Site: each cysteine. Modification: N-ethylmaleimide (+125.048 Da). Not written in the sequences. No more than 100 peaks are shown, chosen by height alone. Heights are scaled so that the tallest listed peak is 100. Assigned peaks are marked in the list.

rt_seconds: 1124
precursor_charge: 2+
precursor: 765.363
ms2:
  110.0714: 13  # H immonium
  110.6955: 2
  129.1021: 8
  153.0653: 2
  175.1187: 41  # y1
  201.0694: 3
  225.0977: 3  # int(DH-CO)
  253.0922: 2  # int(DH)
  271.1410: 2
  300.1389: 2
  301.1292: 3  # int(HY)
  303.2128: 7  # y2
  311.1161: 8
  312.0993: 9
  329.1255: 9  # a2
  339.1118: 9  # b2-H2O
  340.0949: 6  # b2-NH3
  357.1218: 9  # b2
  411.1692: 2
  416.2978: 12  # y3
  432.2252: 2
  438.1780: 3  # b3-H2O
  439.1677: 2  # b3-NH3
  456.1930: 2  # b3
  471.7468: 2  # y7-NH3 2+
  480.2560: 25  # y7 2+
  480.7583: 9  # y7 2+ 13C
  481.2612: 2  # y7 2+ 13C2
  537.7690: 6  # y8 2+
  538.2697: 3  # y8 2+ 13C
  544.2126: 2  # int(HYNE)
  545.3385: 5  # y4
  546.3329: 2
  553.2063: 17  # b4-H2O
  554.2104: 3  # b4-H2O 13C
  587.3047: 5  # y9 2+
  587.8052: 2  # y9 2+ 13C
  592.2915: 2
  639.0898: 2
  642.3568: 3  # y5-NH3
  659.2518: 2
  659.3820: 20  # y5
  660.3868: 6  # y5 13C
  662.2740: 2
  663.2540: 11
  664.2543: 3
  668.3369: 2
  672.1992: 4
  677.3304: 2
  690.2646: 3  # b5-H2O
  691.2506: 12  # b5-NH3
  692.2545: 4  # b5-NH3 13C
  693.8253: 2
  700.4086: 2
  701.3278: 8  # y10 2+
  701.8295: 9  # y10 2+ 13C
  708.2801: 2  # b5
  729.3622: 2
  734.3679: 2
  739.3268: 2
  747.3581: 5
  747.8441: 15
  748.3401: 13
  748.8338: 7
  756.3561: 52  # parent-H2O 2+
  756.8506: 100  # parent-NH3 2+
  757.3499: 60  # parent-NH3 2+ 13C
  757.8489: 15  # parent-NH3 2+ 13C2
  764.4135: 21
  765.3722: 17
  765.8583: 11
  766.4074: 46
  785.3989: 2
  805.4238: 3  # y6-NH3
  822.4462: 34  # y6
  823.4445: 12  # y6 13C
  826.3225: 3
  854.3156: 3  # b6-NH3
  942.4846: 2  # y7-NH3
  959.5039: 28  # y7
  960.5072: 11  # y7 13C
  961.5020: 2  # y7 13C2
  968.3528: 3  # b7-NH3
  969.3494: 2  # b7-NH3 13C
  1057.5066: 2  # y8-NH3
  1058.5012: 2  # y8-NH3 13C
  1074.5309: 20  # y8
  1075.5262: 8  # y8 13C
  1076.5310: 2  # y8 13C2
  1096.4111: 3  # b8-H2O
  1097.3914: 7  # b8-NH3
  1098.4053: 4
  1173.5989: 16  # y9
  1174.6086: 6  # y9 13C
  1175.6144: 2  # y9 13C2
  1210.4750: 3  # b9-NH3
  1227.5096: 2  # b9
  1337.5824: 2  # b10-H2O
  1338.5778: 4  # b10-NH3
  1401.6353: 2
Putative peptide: QCVDHYNEIKR - very strong
Chemical formula: C65H100N20O21S; Bond coverage: 10 of 10

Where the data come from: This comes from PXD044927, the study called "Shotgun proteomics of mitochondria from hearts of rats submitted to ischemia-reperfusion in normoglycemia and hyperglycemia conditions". organism=Rattus norvegicus. Sample conditions: material: cardiac mitochondria; treatment: ex vivo ischemia-reperfusion; medium: hyperglycemic Krebs-Henseleit buffer. Proteolysis was carried out with trypsin. Tandem mass spectra were obtained on Q Exactive HF.